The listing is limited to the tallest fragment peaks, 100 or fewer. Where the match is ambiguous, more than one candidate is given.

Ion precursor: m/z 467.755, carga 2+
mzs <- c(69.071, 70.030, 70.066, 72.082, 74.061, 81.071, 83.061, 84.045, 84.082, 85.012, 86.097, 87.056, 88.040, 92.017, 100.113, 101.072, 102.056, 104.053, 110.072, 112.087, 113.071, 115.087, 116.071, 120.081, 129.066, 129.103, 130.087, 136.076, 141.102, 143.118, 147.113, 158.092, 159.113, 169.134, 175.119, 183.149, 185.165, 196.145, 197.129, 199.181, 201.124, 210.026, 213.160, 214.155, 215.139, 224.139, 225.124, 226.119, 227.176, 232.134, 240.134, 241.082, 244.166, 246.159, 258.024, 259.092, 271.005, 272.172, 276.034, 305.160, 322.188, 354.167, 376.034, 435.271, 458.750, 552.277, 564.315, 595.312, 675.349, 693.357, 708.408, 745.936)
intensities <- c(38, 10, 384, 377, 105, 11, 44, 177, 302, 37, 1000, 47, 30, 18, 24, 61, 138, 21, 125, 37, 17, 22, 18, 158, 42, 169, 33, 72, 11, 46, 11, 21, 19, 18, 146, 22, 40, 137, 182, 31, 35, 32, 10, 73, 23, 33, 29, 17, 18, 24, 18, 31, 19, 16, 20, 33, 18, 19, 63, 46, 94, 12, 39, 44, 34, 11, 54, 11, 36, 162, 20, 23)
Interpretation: QIEEIFR
Estimated confidence: firm, 99%
Chemical formula: C42H67N11O13
Calculated monoisotopic mass: 933.4920 Da
Matched intensity: 44%
Backbone bonds with an ion: 5 of 6
Precursor neutral mass: 933.495 Da
Residues the ladder does not order: Q1-I2
Ion assignments: imm. E-H2O (84.045), imm. L/I (86.097), a1 (101.072), imm. E (102.056), imm. R-NH3 (112.087), imm. F (120.081), y1-NH3 (158.092), y1 (175.119), a2 (214.155), b2-H2O (224.139), b2-NH3 (225.124), y2-NH3 (305.160), y2 (322.188), b3-NH3 (354.167), y3 (435.271), parent-H2O++ (458.750), y4 (564.315), b5-H2O (595.312), y5-H2O (675.349), y5 (693.357)

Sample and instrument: Cleaved with trypsin. Recorded with HCD fragmentation (instrument: Q Exactive HF).